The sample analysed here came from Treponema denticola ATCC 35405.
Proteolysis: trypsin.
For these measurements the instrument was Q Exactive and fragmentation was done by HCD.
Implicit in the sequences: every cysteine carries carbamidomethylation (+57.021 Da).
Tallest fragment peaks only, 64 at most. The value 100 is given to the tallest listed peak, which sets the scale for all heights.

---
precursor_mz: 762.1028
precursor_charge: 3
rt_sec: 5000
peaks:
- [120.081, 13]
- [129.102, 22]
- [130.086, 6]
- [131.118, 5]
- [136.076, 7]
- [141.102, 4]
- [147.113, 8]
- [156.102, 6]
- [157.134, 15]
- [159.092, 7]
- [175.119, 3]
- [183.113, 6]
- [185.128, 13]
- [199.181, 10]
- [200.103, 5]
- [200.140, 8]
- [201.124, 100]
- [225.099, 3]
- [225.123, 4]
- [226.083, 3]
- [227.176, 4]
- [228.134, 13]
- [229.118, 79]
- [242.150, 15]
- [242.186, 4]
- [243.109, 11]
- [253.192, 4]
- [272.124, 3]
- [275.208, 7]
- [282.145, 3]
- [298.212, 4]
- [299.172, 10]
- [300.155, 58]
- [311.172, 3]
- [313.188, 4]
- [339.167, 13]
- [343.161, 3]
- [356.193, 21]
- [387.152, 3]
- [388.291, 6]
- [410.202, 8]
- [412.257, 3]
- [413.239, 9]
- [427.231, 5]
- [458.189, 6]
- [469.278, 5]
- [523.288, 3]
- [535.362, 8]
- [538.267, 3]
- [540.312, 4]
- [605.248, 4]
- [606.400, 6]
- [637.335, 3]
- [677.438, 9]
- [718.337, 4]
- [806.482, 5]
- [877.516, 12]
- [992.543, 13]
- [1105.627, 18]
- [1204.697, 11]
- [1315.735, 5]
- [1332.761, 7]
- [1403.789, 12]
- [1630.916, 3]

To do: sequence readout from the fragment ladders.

A neutral mass of 2283.287 Da follows from the precursor at m/z 762.1028 with charge 3+.

Stepping through the y ions from the C-terminus, beginning from water plus a proton (19.018):
y1 147.113: +128.095 = K
y2 275.208: +128.095 = K
y3 388.291: +113.083 = L/I
y4 535.362: +147.071 = F
y5 606.400: +71.038 = A
y6 677.438: +71.038 = A
y7 806.482: +129.044 = E
y8 877.516: +71.034 = A
y9 992.543: +115.027 = D
y10 1105.627: +113.084 = L/I
y11 1204.697: +99.070 = V
y12 1332.761: +128.064 = Q
y13 1403.789: +71.028 = A
y15 1630.916: +227.127 = a gap that may be A + R, or L/I + N, or Q + V (this step gives no order)
The gap from the last y ion to the whole peptide (MH+) is 653.38, which corresponds to a stretch of undetermined residues

b-ion ladder, read starting at the N-terminus, from a single proton (1.007):
b2 229.118: +228.111 = a gap that may be D + L/I, or E + V, or M + P (this step gives no order)
b3 300.155: +71.037 = A
b4 413.239: +113.084 = L/I

The complement of y 1630.916 lies 241.15 from b 413.239: a gap that may be L/I + Q (this step gives no order)

These steps get as far as <gap 228.111>AL<gap 241.15><gap 227.127>AQVLDAEAAFLKK, leaving the gaps open. Read L as L or I.

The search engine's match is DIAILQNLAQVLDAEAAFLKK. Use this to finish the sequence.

228.111 = DI (calculated 228.111)
241.15 = LQ (calculated 241.143)
227.127 = NL (calculated 227.127)
The peptide's calculated mass is 2283.284 Da.

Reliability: 0.99
Interpreted peaks: 120.08 imm. F; 129.10 y1-H2O; 130.09 y1-NH3; 147.11 y1; 157.13 int IA-CO; 185.13 int IA; 199.18 int IL-CO; 200.10 int AQ; 200.14 int NL-CO; 201.12 a2; 227.18 int IL; 228.13 int NL; 229.12 b2; 242.15 int LQ; 242.19 int LK; 243.11 int QN; 272.12 int AEA; 275.21 y2; 282.15 b3-H2O; 298.21 int IAI; 299.17 int NLA; 300.16 b3; 313.19 int LAQ; 343.16 int AEAA; 356.19 int LQN; 387.15 int DAEA; 388.29 y3; 412.26 int LAQV; 413.24 b4; 427.23 int QNLA; 469.28 int ILQN; 535.36 y4; 606.40 y5; 677.44 y6; 806.48 y7; 877.52 y8; 992.54 y9; 1105.63 y10; 1204.70 y11; 1315.74 y12-NH3; 1332.76 y12; 1403.79 y13; 1630.92 y15